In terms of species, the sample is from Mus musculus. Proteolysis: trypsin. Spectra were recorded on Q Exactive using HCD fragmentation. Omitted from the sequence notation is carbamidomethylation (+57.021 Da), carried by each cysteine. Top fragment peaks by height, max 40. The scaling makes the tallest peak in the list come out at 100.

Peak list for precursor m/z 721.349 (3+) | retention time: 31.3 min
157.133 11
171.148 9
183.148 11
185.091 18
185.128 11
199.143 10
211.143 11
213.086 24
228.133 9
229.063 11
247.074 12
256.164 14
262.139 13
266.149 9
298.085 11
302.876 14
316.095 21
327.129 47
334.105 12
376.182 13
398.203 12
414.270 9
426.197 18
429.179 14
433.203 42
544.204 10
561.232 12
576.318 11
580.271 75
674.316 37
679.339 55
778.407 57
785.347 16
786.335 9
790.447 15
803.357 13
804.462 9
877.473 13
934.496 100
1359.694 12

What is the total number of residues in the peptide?
Residue count: 20.

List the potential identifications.
[+42.0106]-GM[+15.9949]SLNLEPDNVGVVVFGNDK, 0.85

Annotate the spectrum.
y2+ 262.139, y3+ 376.182, y4+ 433.203, y5+ 580.271, y6+ 679.339, y7+ 778.407, y8+ 877.473, y9+ 934.496, y13+ 1359.694, b2+ 247.074, b3+ 334.105, b5+ 561.232, b6+ 674.316, b7+ 803.357, b2-H2O+ 229.063, b3-H2O+ 316.095, b4-H2O+ 429.179, b5-NH3+ 544.204, b7-H2O+ 785.347, b7-NH3+ 786.335, internal-VV-CO 171.148, internal-PD-CO 185.091, internal-VV 199.143, internal-PD 213.086, internal-LN 228.133, internal-VGV 256.164, internal-PDN 327.129, internal-PDNV 426.197

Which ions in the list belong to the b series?
b2, b3, b5, b6 and b7.